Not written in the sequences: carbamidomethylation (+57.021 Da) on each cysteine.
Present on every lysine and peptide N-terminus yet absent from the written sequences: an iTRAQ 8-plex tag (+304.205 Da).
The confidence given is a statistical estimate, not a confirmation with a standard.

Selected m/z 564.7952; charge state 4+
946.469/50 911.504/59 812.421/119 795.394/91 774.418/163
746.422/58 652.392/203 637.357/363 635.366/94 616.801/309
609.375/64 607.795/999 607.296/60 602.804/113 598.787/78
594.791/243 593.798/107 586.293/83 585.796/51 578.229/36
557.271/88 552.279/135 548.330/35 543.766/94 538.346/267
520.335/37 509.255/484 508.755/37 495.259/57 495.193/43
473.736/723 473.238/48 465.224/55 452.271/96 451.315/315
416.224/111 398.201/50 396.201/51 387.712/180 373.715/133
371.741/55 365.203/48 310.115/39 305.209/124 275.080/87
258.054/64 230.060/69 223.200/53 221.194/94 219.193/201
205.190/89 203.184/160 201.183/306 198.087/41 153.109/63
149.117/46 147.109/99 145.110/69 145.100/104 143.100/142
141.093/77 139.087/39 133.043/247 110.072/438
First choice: FNAHGDANTIVCNSK
Assignment confidence: confident, 99%
Mods: only the fixed ones
Calculated mass: 2255.1578 Da
Mass error: -2.7 ppm
Matched intensity: 61%
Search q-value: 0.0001
Species: Homo sapiens
Measured neutral mass: 2255.152 Da
Residues whose order the peaks leave open: F1-A3, N8-T9, I10-V11
Peak labels: 110.072 is imm H | 133.043 is imm C(cam) | 275.080 is internal CN | 310.115 is internal HGD | 387.712 is b4++ | 398.201 is y4-NH3++ | 416.224 is b5++ | 451.315 is y1 | 465.224 is b6-NH3++ | 473.736 is b6++ | 509.255 is b7++ | 520.335 is y2-H2O | 538.346 is y2 | 557.271 is b8-H2O++ | 607.795 is b9-H2O++ | 616.801 is b9++ | 635.366 is y3-NH3 | 637.357 is b3 | 652.392 is y3 | 746.422 is a4 | 774.418 is b4 | 795.394 is y4-NH3 | 812.421 is y4 | 946.469 is b6

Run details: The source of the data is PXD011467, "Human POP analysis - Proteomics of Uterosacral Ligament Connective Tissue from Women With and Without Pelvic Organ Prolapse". Material from Homo sapiens was analysed. Recorded for this sample: material: uterosacral ligament connective tissue. Proteins were cut into peptides with trypsin. Spectrometer: Q Exactive.